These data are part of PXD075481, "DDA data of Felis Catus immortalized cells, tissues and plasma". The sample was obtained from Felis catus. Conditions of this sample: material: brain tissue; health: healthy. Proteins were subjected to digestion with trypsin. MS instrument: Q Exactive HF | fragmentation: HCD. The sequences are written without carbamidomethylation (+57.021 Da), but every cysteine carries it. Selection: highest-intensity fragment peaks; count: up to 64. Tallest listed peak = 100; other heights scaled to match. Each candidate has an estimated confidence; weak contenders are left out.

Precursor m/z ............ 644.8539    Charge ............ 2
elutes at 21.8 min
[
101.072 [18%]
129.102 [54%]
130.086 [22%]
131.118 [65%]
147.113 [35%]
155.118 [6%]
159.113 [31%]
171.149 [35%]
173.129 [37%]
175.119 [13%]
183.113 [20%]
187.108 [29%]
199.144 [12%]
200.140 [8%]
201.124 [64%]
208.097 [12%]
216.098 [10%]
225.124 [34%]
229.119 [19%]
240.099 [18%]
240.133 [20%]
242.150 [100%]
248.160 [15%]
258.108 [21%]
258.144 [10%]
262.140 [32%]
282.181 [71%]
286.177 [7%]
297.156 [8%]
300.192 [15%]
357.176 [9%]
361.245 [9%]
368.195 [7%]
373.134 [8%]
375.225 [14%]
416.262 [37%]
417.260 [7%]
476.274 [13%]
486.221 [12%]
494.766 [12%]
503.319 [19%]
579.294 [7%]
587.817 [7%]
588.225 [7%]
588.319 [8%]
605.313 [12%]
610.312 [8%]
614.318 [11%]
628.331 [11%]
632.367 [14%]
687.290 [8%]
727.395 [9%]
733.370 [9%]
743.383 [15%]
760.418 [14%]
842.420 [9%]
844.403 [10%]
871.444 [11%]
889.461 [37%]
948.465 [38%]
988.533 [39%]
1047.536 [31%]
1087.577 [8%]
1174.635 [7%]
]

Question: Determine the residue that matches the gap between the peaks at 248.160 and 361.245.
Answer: The residue matching the gap of 113.085 is leucine or isoleucine (L/I), residue mass 113.084.

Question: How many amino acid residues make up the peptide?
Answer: It has 11 residues.

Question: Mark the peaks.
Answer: [(147.113, "y1 +K"), (248.160, "y2 +T"), (361.245, "y3 +I"), (476.274, "y4 +D"), (605.313, "y5 +E"), (733.370, "y6 +Q"), (948.465, "y8 +SQ"), (1047.536, "y9 +V"), (242.150, "b2 +LQ"), (129.102, "y1-H2O"), (130.086, "y1-NH3"), (844.403, "y7-NH3"), (579.294, "y10-H2O 2+"), (225.124, "b2-NH3"), (373.134, "int QED"), (486.221, "int QEDI"), (101.072, "Imm-Q")]

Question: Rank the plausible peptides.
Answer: LQVSQQEDITK (prob. 0.90)
Probably mixed in: LSVVEQEKIDK (2+, m/z 644.37): b2 201.124, y2 262.140, b3 300.192, y3 375.225, y4 503.319, y6 760.418, y7 889.461, y8 988.533, y10 1174.635